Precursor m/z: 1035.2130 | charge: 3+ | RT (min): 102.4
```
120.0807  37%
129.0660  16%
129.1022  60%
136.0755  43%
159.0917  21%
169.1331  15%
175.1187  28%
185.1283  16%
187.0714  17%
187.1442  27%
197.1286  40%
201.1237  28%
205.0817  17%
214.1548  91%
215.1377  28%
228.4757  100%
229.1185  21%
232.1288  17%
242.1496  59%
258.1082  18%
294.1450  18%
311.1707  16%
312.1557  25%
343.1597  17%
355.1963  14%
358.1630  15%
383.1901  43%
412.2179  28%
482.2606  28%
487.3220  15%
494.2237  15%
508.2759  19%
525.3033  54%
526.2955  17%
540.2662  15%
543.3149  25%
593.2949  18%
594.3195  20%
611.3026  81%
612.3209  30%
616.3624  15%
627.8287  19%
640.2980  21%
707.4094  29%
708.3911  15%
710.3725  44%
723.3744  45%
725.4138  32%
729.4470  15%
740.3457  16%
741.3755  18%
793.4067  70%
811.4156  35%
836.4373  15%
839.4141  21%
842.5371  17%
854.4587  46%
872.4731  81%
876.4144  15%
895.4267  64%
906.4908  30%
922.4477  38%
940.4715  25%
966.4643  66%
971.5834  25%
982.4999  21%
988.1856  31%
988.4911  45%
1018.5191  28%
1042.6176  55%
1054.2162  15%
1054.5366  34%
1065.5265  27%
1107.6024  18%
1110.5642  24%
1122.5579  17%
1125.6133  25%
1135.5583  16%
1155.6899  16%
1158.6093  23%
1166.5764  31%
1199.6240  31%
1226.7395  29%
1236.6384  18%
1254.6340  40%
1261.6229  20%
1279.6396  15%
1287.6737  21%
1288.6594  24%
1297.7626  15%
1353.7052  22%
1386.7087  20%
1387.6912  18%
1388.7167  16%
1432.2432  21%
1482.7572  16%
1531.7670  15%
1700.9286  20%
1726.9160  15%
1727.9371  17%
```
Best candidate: QISAQEFDEQKVSTSQAAIAELLENIIK
Conf.: 90%
Mods: none | Monoisotopic mass: 3102.6085 Da | Mass error: +2.8 ppm | Bonds covered: 13 of 27 | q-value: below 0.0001 | Source protein: DEP domain-containing protein 1A (DEPDC1, Q5TB30) | Position in protein: 724-751 | Order not shown by the fragments: Q1-I2, S3-Q5, E6-V12, S13-Q16, I26-K28
Marked peaks:
120.0807	imm F
129.1022	y1-H2O
187.1442	y3++
214.1548	a2
242.1496	b2
311.1707	b3-H2O
312.1557	b3-NH3
383.1901	b4-NH3
487.3220	y4
616.3624	y5
640.2980	b6-NH3
729.4470	y6
842.5371	y7
895.4267	b16-NH3++
966.4643	b18-NH3++
971.5834	y8
1042.6176	y9
1122.5579	b21-H2O++
1155.6899	y10
1226.7395	y11
1288.6594	y23++
1297.7626	y12
1700.9286	y16
Likely co-fragmented peptide: QITSISIEPGVEVEVTIADA (2+), giving y2 205.0817, b5 543.3149, b8 872.4731, b11 1125.6133, b14 1482.7572

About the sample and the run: The origin of the sample is Homo sapiens. Recorded for this sample: strain: HEK-293T; material: nuclear extract; extract: mNeonGreen-Trap immunoprecipitation. Proteins were proteolysed with trypsin. Measured on Orbitrap Exploris 480 (HCD).